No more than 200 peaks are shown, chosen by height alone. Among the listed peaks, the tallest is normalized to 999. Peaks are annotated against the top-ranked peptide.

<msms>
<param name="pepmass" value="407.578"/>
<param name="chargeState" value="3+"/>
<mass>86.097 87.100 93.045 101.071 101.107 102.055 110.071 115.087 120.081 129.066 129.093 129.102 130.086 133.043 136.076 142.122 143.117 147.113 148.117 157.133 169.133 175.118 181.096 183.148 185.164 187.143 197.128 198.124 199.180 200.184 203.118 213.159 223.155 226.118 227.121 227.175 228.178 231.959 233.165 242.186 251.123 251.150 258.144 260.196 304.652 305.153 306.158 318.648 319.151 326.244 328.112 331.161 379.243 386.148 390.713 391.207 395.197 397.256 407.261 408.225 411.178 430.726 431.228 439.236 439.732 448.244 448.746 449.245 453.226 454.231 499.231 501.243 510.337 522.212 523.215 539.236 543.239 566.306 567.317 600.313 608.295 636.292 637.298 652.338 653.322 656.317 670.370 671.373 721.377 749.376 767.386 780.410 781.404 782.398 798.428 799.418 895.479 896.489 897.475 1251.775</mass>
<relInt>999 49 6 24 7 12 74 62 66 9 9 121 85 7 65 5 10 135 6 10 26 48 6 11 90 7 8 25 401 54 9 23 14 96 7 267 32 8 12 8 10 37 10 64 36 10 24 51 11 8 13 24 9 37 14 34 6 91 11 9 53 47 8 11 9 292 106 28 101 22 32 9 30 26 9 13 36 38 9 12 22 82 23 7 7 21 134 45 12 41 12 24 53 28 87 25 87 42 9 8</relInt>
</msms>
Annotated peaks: 86.097 (L/I immonium), 199.180 (a2), 448.244 (y7++), 227.175 (b2), 147.113 (y1), 670.370 (y5), 129.102 (y1-H2O), 448.746 (y7++ iso1), 226.118 (internal-PQ), 397.256 (y3), 185.164 (internal-LV-CO), 798.428 (y6), 895.479 (y7), 130.086 (y1-NH3), 636.292 (internal-PQC(cam)IH), 110.071 (H immonium), 260.196 (y2), 200.184 (a2 iso1), 411.178 (internal-C(cam)IH), 781.404 (y6-NH3), 87.100 (L/I immonium iso1), 671.373 (y5 iso1), 896.489 (y7 iso1), 749.376 (internal-PQC(cam)IHL), 386.148 (internal-PQC(cam)), 251.150 (internal-IH), 391.207 (y6-NH3++), 228.178 (b2 iso1), 499.231 (internal-PQC(cam)I), 510.337 (y4), 449.245 (y7++ iso2), 782.398 (y6-NH3 iso1), 169.133 (internal-VP-CO), 799.418 (y6 iso1), 198.124 (internal-PQ-CO), 101.071 (Q immonium), 213.159 (internal-LV), 637.298 (internal-PQC(cam)IH iso1), 223.155 (internal-IH-CO), 539.236 (internal-QC(cam)IH), 379.243 (y3-H2O), 439.732 (y7-NH3++), 242.186 (y2-H2O), 197.128 (internal-VP), 326.244 (b3), 101.107 (K immonium), 133.043 (C(cam) immonium), 227.121 (internal-PQ iso1), 148.117 (y1 iso1)
Ranking:
1) LLVPQC(cam)IHLK | almost certain
Bond coverage: 8 of 9 | Order not fixed by the main ion series: none

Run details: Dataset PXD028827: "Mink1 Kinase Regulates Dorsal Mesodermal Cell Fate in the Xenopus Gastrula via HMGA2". Taxonomy: Xenopus tropicalis. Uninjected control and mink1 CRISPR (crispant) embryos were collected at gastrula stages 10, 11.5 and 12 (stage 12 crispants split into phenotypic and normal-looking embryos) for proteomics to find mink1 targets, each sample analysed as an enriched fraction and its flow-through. Recorded for this sample: material: whole embryo lysate, soluble fraction; genotype: mink1 crispant; treatment: Cas9 with mink1 sgRNA injection; time: stage 12. Acquisition instrument: LTQ Orbitrap Elite.